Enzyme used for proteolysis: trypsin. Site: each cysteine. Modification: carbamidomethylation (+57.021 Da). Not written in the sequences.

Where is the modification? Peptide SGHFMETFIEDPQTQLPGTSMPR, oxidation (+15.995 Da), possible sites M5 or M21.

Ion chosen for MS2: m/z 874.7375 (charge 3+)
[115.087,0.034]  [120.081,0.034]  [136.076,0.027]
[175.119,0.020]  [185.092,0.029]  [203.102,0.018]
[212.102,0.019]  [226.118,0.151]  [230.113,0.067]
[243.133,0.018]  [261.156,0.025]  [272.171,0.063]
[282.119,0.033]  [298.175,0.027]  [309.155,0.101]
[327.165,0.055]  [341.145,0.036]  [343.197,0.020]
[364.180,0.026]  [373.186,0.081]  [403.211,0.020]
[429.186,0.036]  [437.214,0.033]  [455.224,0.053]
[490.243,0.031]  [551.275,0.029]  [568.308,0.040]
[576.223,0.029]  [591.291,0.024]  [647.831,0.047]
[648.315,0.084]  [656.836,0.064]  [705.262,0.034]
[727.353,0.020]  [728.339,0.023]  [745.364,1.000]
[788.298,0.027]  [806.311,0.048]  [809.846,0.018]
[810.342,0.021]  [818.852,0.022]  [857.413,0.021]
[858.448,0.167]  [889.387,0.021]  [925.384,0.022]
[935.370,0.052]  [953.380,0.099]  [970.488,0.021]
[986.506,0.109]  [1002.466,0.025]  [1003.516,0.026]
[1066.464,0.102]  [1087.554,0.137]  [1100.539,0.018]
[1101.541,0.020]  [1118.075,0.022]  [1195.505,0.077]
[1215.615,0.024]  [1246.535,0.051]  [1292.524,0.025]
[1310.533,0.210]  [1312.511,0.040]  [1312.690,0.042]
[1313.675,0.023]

The site that agrees with y7+ at 745.364, y8+ at 858.448 and b11+ at 1310.533 is M5 and not M21. It sits on M5: SGHFM[Oxidation]ETFIEDPQTQLPGTSMPR.

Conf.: 99%
Ion assignments: {"y7+": 745.364, "b11+": 1310.533, "y8+": 858.448, "internal PQ": 226.118, "y10+": 1087.554, "y9+": 986.506, "b9+": 1066.464, "internal PQT-H2O": 309.155, "b8+": 953.380, "y6+": 648.315, "y7++": 373.186, "b10+": 1195.505, "internal QT": 230.113, "y12++": 656.836, "y2+": 272.171, "internal PQT": 327.165, "internal PQTQ": 455.224, "b8-H2O+": 935.370, "b11-CH4SO+": 1246.535, "b7+": 806.311, "y12-H2O++": 647.831, "internal PQTQL": 568.308, "b4+": 429.186, "internal DPQ": 341.145, "imm(F)": 120.081, "b6+": 705.262, "b3+": 282.119, "y4+": 490.243, "b5+": 576.223, "b7-H2O+": 788.298, "y7-H2O++": 364.180, "b11-H2O+": 1292.524, "b9-CH4SO+": 1002.466, "y11+": 1215.615, "y5+": 591.291, "y7-NH3+": 728.339, "b14++": 818.852, "a8+": 925.384, "b14-NH3++": 810.342, "b8-CH4SO+": 889.387, "y3+": 403.211, "y1+": 175.119, "y7-H2O+": 727.353, "internal TQL": 343.197, "internal QT-H2O": 212.102, "internal IE": 243.133, "b14-H2O++": 809.846}